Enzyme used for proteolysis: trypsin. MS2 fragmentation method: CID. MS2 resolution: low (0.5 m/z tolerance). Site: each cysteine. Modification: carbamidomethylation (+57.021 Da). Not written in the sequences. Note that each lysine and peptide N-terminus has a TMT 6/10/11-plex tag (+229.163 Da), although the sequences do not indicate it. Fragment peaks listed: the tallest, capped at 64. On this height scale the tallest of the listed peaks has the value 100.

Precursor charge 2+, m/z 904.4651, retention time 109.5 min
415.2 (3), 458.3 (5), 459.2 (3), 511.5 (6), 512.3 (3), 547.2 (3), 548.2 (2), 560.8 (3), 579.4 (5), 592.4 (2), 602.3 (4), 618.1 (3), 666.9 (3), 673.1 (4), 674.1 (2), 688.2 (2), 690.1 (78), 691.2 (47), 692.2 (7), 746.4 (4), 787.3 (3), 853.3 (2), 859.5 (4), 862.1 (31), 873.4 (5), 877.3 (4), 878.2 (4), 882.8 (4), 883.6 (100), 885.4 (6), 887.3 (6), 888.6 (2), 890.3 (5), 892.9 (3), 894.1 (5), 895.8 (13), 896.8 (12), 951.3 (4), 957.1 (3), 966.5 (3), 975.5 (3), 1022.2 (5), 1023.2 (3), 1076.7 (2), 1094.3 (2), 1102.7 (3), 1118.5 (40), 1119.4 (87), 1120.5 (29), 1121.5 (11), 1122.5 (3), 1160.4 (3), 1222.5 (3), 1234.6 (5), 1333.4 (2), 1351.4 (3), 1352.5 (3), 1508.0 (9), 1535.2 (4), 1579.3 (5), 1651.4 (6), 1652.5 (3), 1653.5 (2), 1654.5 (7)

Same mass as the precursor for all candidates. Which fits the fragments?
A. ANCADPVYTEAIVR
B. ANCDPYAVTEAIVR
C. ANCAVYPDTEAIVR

B fits best. Matches among the b and y ions: 7 for A, 10 for B and 6 for C.

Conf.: firm
Peaks accounted for: 415.2: b2 | 458.3: y4 | 547.2: a3 | 673.1: b4-NH3 | 690.1: b4 | 1118.5: y10 | 1333.4: b10-NH3 | 1508.0: y13